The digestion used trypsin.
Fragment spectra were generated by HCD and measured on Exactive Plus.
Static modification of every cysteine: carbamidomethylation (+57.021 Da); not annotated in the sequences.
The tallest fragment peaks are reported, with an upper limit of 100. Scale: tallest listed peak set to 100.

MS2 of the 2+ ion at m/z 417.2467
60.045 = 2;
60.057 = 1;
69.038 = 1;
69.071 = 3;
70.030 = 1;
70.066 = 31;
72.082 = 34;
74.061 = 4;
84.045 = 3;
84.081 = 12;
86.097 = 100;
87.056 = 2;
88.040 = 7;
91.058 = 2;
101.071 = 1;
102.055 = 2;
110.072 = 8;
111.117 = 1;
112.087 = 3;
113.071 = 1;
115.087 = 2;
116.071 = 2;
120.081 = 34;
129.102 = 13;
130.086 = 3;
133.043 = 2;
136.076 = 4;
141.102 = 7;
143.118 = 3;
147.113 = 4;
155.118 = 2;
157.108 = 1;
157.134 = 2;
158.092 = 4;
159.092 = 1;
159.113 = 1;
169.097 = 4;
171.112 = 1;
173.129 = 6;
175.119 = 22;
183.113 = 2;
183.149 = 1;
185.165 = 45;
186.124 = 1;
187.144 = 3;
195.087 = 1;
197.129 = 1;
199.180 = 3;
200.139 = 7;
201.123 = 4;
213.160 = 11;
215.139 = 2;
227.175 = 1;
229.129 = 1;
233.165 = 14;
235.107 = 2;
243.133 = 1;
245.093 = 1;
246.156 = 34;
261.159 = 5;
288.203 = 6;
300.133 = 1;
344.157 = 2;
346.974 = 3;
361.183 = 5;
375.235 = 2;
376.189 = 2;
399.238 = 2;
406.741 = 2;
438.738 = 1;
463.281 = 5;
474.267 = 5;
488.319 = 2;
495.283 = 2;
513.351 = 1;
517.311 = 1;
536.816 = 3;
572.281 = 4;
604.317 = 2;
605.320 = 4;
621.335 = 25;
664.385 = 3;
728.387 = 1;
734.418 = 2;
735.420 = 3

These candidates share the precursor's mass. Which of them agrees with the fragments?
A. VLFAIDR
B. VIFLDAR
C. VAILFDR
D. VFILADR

Chosen: B (VIFLDAR).

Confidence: 99%
Peak labels:
175.119 → y1
246.156 → y2
361.183 → y3
474.267 → y4
621.335 → y5
734.418 → y6
213.160 → b2
157.108 → y1-H2O
158.092 → y1-NH3
229.129 → y2-NH3
344.157 → y3-NH3
185.165 → a2
233.165 → internal IF-CO
261.159 → internal IF
376.189 → internal FLD
72.082 → imm V
86.097 → imm L/I
88.040 → imm D
112.087 → imm R-NH3
120.081 → imm F